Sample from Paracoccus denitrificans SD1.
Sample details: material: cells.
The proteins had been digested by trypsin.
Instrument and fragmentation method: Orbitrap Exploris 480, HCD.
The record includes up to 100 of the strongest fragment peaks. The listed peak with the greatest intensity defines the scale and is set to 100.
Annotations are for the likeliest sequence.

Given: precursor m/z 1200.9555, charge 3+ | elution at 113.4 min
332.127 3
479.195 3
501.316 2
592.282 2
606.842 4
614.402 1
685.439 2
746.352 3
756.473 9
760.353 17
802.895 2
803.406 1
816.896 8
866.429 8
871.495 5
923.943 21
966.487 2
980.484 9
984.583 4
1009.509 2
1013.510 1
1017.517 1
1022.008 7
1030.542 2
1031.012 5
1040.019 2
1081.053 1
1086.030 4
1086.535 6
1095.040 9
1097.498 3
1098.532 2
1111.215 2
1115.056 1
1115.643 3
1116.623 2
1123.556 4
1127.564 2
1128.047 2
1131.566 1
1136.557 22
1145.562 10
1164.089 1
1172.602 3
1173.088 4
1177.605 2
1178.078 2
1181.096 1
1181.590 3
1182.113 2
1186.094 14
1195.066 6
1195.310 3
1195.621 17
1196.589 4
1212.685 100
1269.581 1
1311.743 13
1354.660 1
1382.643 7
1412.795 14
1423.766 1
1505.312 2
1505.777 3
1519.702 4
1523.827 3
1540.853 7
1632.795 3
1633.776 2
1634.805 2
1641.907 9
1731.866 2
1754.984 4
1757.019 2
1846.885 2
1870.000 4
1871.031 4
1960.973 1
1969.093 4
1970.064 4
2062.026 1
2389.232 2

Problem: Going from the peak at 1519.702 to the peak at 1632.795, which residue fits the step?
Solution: Spacing 113.093 -> leucine or isoleucine (L/I), residue mass 113.084.

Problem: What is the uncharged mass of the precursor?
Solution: 3599.845 Da, from (m/z − 1.00728) × 3.

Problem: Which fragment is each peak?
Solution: 332.13 (b3); 479.20 (b4); 501.32 (y4); 592.28 (b5); 606.84 (y11++); 614.40 (y5); 685.44 (y6); 756.47 (y7); 760.35 (b13++); 816.90 (b14++); 866.43 (b15++); 871.50 (y8); 923.94 (b16++); 980.48 (b17++); 984.58 (y9); 1022.01 (b18-H2O++); 1031.01 (b18++); 1086.03 (b19-H2O++); 1086.54 (b19-NH3++); 1095.04 (b19++); 1097.50 (b9); 1115.64 (y10); 1136.56 (b20-H2O++); 1145.56 (b20++); 1186.09 (b21-H2O++); 1212.69 (y11); 1311.74 (y12); 1382.64 (b12); 1412.80 (y13); 1423.77 (y26++); 1505.31 (y27++); 1519.70 (b13); 1523.83 (y14-NH3); 1540.85 (y14); 1632.80 (b14); 1641.91 (y15); 1731.87 (b15); 1754.98 (y16); 1846.89 (b16); 1870.00 (y17); 1969.09 (y18)

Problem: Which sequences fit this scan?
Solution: MAEFIYGERN[Deamidated]GIHIVDLTQTVPMLDAALQVVR
Estimated probability: 90%
Close rivals: none found

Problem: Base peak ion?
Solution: Peak at m/z 1212.685, assigned y11: the last 11 residues (PMLDAALQVVR), charge 1+.

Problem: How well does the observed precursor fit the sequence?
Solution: From the calculated m/z, 1200.9566, an error of -0.9 ppm follows.

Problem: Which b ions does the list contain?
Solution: b3, b4, b5, b9, b12, b13, b14, b15, b16, b17, b18, b19 and b20.

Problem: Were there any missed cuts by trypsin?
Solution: 1, after R9.